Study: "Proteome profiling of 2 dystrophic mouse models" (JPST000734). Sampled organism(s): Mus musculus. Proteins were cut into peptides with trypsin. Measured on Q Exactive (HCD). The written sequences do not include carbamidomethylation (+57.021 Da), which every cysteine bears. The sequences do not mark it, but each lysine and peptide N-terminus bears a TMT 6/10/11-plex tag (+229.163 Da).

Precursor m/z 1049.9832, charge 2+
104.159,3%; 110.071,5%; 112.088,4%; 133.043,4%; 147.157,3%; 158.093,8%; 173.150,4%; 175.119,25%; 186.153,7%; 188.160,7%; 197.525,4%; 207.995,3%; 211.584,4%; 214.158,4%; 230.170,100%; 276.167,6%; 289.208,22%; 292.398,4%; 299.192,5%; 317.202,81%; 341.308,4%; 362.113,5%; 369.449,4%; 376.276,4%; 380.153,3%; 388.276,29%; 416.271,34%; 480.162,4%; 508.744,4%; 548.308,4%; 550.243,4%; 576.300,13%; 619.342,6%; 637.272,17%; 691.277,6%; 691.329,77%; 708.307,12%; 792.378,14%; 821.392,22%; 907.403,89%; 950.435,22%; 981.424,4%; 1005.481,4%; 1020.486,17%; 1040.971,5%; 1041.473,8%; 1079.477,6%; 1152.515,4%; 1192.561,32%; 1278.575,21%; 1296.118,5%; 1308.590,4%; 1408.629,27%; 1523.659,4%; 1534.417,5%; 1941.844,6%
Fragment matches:
y1 +R 175.119
y2 +T 276.167
y4 +NC 550.243
y5 +S 637.272
y6 +A 708.307
y7 +L 821.392
y8 +E 950.435
y9 +E 1079.477
y10 +I 1192.561
y12 +TD 1408.629
y13 +D 1523.659
b1 +S 317.202
b2 +V 416.271
b3 +C 576.300
b4 +D 691.329
b5 +T 792.378
b6 +D 907.403
b7 +I 1020.486
b9 +EE 1278.575
y1-NH3 158.093
y6-NH3 691.277
a1 289.208
a2 388.276
a3 548.308
precursor-H2O++ 1040.971
precursor-NH3++ 1041.473
SNC internal 362.113
imm R-NH3 112.088
imm C(cam) 133.043
cleaved tag 230.170
Top candidate: SVCDTDIEELASNCTR (prob. 0.99)
Molecular formula: C80[13C]4H140N23[15N]O34S2
Explained intensity: 86%
Cleavages seen: 14 of 15
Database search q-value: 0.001
Protein: F-box/LRR-repeat protein 4 (Fbxl4, Q8BH70)
Protein positions: 545-560
Protein's organism: Mus musculus
Residues whose order the peaks leave open: N13-C14